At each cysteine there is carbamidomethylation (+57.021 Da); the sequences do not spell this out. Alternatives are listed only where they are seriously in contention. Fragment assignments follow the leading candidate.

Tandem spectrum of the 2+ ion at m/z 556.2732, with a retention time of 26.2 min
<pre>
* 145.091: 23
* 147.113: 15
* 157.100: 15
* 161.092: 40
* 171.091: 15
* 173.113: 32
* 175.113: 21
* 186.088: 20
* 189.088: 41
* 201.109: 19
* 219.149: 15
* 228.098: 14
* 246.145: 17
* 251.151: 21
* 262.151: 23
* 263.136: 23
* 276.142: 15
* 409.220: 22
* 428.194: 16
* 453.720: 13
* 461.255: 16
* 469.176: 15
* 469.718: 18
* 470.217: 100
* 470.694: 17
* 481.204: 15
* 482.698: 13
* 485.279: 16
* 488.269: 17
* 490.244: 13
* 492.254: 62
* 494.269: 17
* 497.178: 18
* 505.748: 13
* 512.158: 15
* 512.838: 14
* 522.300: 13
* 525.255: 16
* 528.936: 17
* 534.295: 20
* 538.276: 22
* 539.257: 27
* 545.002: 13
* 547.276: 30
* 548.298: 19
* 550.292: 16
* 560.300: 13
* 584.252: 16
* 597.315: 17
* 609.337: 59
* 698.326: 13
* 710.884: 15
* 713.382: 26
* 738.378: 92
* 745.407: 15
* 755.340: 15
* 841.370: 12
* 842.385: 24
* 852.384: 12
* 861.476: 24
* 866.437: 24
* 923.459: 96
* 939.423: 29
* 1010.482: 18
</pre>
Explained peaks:
* 161.092 = a2
* 189.088 = b2
* 228.098 = b3-H2O
* 262.151 = y2
* 409.220 = y3
* 453.720 = y8-NH3++
* 505.748 = y9++
* 522.300 = y4
* 609.337 = y5
* 738.378 = y6
* 866.437 = y7
* 923.459 = y8
* 1010.482 = y9
Assignment: TSGQESLFSR
Assignment confidence: firm, 99%
Elemental formula: C46H74N14O18; Calculated mass: 1110.5306 Da; Explained intensity: 31%; Backbone bonds with an ion: 8 of 9; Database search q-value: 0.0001; Neutral mass: 1110.532 Da

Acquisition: Species of origin: Toxoplasma gondii ME49. The sample: extract: streptavidin enrichment of biotinylated proteins, in-gel tryptic digest. Enzyme: trypsin.